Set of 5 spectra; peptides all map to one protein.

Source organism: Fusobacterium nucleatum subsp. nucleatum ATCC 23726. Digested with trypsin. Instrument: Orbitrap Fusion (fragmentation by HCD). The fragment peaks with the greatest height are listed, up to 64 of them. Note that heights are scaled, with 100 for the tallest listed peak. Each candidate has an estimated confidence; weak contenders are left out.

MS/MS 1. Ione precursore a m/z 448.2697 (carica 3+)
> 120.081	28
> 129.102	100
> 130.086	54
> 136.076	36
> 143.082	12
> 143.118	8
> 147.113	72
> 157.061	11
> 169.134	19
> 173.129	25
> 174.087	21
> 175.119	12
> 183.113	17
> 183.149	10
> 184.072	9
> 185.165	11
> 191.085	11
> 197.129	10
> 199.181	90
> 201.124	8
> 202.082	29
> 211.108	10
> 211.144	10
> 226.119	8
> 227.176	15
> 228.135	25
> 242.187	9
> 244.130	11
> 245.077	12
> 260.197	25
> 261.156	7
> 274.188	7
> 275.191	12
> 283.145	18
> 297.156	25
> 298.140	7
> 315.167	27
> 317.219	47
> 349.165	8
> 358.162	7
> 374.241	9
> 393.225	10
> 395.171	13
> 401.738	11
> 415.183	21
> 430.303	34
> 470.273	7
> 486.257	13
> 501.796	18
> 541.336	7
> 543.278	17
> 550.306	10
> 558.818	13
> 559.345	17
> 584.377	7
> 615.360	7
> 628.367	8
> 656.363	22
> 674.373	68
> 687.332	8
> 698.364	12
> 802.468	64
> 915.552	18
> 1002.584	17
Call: LLNSLKDEIGLK
Conf.: very high
Lower-ranked matches: n/a
Assigned peaks:
y1 +K: 147.11
y2 +L: 260.20
y3 +G: 317.22
y4 +I: 430.30
y5 +E: 559.35
y6 +D: 674.37
y7 +K: 802.47
y7^2: 401.74
y8 +L: 915.55
y9 +S: 1002.58
y9^2: 501.80
y10^2 +N: 558.82
y11^2 +L: 615.36
b2 +LL: 227.18
b5 +NSL: 541.34
y1-H2O: 129.10
y1-NH3: 130.09
y2-H2O: 242.19
y6-H2O: 656.36
y7-NH3^2: 393.23
y10-NH3^2: 550.31
a2: 199.18
internal SL-CO: 173.13
internal NS-CO: 174.09
internal SL-H2O: 183.11
internal NS-H2O: 184.07
internal SL: 201.12
internal NS: 202.08
internal LN: 228.14
internal KD: 244.13
internal DE: 245.08
internal LNS-H2O: 297.16
internal LNS: 315.17
internal DEI: 358.16
internal DEIG: 415.18
internal LKDE: 486.26

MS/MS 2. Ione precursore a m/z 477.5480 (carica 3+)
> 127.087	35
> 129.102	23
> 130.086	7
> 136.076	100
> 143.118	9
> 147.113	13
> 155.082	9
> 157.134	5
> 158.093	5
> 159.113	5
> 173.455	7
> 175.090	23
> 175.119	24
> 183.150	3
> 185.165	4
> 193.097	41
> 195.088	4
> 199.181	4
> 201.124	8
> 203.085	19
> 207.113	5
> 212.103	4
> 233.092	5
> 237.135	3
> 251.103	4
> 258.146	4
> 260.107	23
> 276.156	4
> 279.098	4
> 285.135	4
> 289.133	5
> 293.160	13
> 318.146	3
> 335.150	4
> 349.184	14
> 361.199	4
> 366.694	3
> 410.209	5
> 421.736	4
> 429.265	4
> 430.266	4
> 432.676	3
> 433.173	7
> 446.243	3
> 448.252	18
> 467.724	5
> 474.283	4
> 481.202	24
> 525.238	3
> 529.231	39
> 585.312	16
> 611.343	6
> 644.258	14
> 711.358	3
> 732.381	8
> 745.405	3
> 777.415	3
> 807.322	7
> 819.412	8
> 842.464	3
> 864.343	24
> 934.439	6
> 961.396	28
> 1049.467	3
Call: AMGLPPGYDGHC[Carbamidomethyl]R
Conf.: very high
Lower-ranked matches: n/a
Assigned peaks:
y1 +R: 175.12
y2 +C[Carbamidomethyl]: 335.15
y4 +GH: 529.23
y5 +D: 644.26
y6 +Y: 807.32
y7 +G: 864.34
y7^2: 432.68
y8 +P: 961.40
y8^2: 481.20
b2 +AM: 203.09
b3 +G: 260.11
y1-NH3: 158.09
a2: 175.09
internal PG-CO: 127.09
internal PG: 155.08
internal GH: 195.09
internal YD-CO: 251.10
internal YD: 279.10
internal PGY: 318.15
internal PGYD: 433.17
immonium Y: 136.08
Likely co-fragmented peptide: GYYDNSFHVSSR (3+, m/z 477.88): y3 349.18, y4 448.25, y5 585.31, y6 732.38, y7 819.41

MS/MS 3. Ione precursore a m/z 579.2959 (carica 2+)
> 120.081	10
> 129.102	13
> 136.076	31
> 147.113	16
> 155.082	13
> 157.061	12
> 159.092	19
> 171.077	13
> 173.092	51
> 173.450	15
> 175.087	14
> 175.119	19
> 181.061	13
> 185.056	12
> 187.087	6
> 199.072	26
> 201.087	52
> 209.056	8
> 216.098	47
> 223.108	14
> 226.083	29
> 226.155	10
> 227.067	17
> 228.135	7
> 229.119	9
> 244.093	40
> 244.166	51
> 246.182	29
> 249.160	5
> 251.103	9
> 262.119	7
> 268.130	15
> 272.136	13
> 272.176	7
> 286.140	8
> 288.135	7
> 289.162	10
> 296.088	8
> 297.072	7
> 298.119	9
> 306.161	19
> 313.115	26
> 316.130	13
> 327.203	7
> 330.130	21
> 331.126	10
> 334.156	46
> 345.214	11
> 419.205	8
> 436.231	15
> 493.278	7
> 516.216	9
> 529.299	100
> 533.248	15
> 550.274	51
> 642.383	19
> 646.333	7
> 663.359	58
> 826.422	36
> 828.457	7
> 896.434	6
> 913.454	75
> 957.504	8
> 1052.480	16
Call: AEEWIPSTPK
Conf.: very high
Lower-ranked matches: n/a
Assigned peaks:
y1 +K: 147.11
y2 +P: 244.17
y3 +T: 345.21
y5 +PS: 529.30
y6 +I: 642.38
y7 +W: 828.46
y8 +E: 957.50
b2 +AE: 201.09
b3 +E: 330.13
y1-H2O: 129.10
y2-H2O: 226.16
y3-H2O: 327.20
a2: 173.09
internal PST-H2O: 268.13
internal PST: 286.14
immonium W: 159.09
Likely co-fragmented peptide: NESYLNFNR (2+, m/z 578.77): y1 175.12, b2 244.09, y2 289.16, b3 331.13, y3 436.23, y4 550.27, y5 663.36, y6 826.42, y7 913.45

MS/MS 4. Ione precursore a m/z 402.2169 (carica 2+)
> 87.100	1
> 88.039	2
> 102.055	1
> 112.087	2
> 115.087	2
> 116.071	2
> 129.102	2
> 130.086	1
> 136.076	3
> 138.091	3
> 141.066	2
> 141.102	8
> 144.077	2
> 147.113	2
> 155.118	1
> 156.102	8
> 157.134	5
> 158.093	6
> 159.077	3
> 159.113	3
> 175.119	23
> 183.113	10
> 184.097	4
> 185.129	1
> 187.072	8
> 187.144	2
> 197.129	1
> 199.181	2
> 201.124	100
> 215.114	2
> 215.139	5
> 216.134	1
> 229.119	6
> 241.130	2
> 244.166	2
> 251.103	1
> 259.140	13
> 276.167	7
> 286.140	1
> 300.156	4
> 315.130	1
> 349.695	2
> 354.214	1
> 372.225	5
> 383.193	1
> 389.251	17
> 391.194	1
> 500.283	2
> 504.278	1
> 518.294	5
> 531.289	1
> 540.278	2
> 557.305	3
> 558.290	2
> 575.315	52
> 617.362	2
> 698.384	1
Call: DLGELTR
Conf.: very high
Lower-ranked matches: n/a
Assigned peaks:
y1 +R: 175.12
y2 +T: 276.17
y3 +L: 389.25
y4 +E: 518.29
y5 +G: 575.32
b2 +DL: 229.12
b3 +G: 286.14
y1-NH3: 158.09
y2-NH3: 259.14
y3-NH3: 372.23
y4-H2O: 500.28
y5-H2O: 557.31
y5-NH3: 558.29
a1: 88.04
a2: 201.12
internal GE-CO: 159.08
internal GE: 187.07
internal LT-CO: 187.14
internal LT-H2O: 197.13
internal LT: 215.14
internal LGE: 300.16
immonium E: 102.06
immonium R-NH3: 112.09

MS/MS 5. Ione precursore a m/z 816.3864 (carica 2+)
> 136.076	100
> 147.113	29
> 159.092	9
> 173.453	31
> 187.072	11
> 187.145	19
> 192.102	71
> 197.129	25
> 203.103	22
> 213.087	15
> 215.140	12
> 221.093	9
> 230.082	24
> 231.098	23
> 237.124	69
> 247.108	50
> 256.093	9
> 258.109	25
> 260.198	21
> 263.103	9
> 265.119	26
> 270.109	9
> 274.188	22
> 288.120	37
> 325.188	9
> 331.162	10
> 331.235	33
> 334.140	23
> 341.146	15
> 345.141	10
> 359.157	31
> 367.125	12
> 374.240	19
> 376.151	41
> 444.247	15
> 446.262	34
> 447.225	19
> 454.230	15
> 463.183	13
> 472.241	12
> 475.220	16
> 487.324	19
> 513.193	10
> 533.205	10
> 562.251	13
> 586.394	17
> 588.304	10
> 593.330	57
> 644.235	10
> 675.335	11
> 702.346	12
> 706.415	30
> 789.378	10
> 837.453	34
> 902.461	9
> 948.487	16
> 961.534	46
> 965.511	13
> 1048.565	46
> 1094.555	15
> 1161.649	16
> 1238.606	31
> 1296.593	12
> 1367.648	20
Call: YTEGSEQMIFDALK
Conf.: very high
Lower-ranked matches: n/a
Assigned peaks:
y1 +K: 147.11
y2 +L: 260.20
y3 +A: 331.24
y4 +D: 446.26
y5 +F: 593.33
y6 +I: 706.42
y7 +M: 837.45
y8 +Q: 965.51
y9 +E: 1094.56
y11 +GS: 1238.61
y12 +E: 1367.65
b2 +YT: 265.12
y8-NH3: 948.49
b2-H2O: 247.11
b3-H2O: 376.15
a2: 237.12
internal EG: 187.07
internal TE-CO: 203.10
internal TE-H2O: 213.09
internal TE: 231.10
internal EQ: 258.11
internal FD: 263.10
internal TEG-H2O: 270.11
internal TEG: 288.12
internal FDA: 334.14
internal SEQ: 345.14
internal IFDA: 447.23
immonium Y: 136.08
Likely co-fragmented peptide: ITEGAISPYDVLNIK (2+, m/z 816.95): b2 215.14, y3 374.24, b5 472.24, y4 487.32, y5 586.39, y8 961.53, y9 1048.57, y10 1161.65

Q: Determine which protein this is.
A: Glutamate--tRNA ligase (gltX, Q8RDZ8).

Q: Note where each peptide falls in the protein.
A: YTEGSEQMIFDALK (55-68), AMGLPPGYDGHCR (128-140), AEEWIPSTPK (219-228), DLGELTR (335-341), LLNSLKDEIGLK (415-426).

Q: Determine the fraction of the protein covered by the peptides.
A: 11%, that is 56 of 510 residues.